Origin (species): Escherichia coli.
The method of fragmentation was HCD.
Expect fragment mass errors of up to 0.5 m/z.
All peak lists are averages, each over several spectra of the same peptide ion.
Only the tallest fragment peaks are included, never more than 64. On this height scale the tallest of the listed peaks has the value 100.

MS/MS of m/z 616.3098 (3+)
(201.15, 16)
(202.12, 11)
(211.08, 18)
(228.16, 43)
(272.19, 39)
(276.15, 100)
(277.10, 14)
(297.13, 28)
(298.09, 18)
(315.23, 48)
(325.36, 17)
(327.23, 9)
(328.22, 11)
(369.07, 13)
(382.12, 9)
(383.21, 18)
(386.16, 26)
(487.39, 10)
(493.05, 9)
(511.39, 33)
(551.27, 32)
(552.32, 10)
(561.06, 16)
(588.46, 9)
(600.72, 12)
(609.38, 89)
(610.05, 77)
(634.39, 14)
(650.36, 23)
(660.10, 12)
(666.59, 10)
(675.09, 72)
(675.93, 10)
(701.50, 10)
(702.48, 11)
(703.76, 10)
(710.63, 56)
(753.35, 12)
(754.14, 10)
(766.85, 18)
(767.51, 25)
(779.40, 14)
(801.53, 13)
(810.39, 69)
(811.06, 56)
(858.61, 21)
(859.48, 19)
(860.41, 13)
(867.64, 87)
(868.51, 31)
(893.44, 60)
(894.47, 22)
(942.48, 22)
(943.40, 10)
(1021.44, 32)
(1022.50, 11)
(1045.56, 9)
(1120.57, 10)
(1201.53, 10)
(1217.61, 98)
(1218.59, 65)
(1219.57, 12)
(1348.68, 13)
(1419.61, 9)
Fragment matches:
y2 +TR	276.15
y4 +C[Carbamidomethyl]D	551.27
y5 +V	650.36
y6 +E	779.40
y7 +N	893.44
y8 +K	1021.44
y8²⁺	511.39
y9 +V	1120.57
y9²⁺	561.06
y10 +P	1217.61
y10²⁺	609.38
y11 +M	1348.68
y11²⁺	675.09
y12 +A	1419.61
y12²⁺	710.63
y13²⁺ +L	766.85
y14²⁺ +S	810.39
y15²⁺ +N	867.64
b2 +IN	228.16
b3 +S	315.23
y12-H2O²⁺	701.50
y14-H2O²⁺	801.53
y15-H2O²⁺	858.61
b3-H2O	297.13
y4 M+1	552.32
y7 M+1	894.47
y8 M+1	1022.50
y10 M+1	1218.59
Candidate: INSLAMPVKNEVC[Carbamidomethyl]DTR
Probability correct: 99%
Modifications: carbamidomethylation on C13; Calculated monoisotopic mass: 1845.9077 Da; Share of listed intensity explained: 63%; Cleavages seen: 13 of 15; Source protein: Iron-sulfur cluster assembly protein SufD (sufD, P77689); Organism: Escherichia coli; Order not fixed by the main ion series: C13-D14, T15-R16